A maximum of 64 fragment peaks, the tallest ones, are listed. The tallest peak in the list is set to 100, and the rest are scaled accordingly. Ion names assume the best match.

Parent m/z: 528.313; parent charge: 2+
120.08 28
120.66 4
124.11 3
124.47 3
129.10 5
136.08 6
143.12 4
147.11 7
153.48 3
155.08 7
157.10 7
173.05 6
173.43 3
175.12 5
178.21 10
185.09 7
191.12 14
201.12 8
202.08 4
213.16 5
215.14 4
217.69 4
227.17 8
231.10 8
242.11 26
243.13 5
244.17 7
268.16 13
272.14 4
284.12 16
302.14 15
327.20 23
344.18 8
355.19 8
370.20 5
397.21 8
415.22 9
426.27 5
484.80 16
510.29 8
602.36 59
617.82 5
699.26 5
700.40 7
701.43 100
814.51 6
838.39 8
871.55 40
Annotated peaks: 175.12 is y(1) +R, 602.36 is y(5), 701.43 is y(6) +V, 814.51 is y(7) +I, 871.55 is y(8) +G, 484.80 is y(9)^2 +P, 185.09 is b(2) +SP, 242.11 is b(3) +G, 355.19 is b(4) +I, 272.14 is y(2)-NH3, 157.10 is a(2), 327.20 is a(4), 155.08 is int PG, 201.12 is int SI, 213.16 is int IV, 227.17 is int II, 268.16 is int PGI
Likeliest peptide: SPGIVSIINR (confident, 99%)
Calculated monoisotopic mass: 1054.6135 Da; Cleavages seen: 6 of 9; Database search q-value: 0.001; Order taken from the database: S6-N9

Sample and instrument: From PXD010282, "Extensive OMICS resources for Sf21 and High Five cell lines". The study's record names Spodoptera frugiperda and Trichoplusia ni. Conditions of this sample: strain: High Five; material: cells; extract: tryptic peptides, high pH reversed-phase prefractionated; method: MaxQuant Andromeda peak list, HCD FTMS. Cleavage enzyme: trypsin. Fragment peaks have been charge-reduced to 1+ wherever their charge could be determined.